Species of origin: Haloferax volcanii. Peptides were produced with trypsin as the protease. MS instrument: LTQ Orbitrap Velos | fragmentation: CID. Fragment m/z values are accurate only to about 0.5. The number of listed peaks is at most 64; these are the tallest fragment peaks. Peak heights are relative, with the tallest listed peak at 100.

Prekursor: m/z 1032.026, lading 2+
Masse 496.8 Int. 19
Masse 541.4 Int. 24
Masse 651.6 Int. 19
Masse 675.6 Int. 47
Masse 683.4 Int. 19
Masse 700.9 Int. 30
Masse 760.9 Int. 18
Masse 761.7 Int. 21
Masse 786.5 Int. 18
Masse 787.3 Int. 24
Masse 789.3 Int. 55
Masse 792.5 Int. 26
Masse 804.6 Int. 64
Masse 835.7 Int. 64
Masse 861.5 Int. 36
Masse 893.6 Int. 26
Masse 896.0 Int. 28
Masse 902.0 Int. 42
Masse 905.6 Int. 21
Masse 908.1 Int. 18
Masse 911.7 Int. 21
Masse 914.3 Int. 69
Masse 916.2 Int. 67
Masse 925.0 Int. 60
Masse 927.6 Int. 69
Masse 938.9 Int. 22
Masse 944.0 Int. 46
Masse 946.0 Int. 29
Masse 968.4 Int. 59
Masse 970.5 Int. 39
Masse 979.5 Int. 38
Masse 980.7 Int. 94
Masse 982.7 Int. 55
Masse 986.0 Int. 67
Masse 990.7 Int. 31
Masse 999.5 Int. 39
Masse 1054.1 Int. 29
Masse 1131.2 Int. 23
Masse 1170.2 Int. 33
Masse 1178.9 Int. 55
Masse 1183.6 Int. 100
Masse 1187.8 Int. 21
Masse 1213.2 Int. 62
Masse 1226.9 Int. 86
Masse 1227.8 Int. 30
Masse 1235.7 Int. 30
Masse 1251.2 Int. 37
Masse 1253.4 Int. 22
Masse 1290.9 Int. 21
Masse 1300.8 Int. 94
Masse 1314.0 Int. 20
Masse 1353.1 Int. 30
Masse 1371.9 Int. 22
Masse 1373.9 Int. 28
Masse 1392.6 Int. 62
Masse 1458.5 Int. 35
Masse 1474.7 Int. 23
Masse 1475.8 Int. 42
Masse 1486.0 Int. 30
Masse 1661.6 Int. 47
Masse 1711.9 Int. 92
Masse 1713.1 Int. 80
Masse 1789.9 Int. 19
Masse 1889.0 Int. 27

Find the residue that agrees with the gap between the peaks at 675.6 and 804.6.
Gap 129.0: glutamate (E), residue mass 129.0.

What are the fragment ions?
675.6 -> y6 | 804.6 -> y7 | 1226.9 -> y11 | 1314.0 -> y12 | 1486.0 -> y14 | 1711.9 -> y16 | 925.0 -> y17(2+) | 1789.9 -> b17 | 1889.0 -> b18 | 786.5 -> y7-H2O | 1227.8 -> y11 M+1 | 1713.1 -> y16 M+1

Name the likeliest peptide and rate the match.
#1 TLHPEDGSPIIVEQGDTVR | confident

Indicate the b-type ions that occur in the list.
b17 and b18.

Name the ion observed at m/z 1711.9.
The identity of the m/z 1711.9 peak is y16: the last 16 residues (PEDGSPIIVEQGDTVR), charge 1+.

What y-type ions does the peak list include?
y6, y7, y11, y12, y14, y16 and y17.

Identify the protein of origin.
Multicopper oxidase domain-containing protein (FQA18_08570, A0A558GBA0), residues 259 to 277.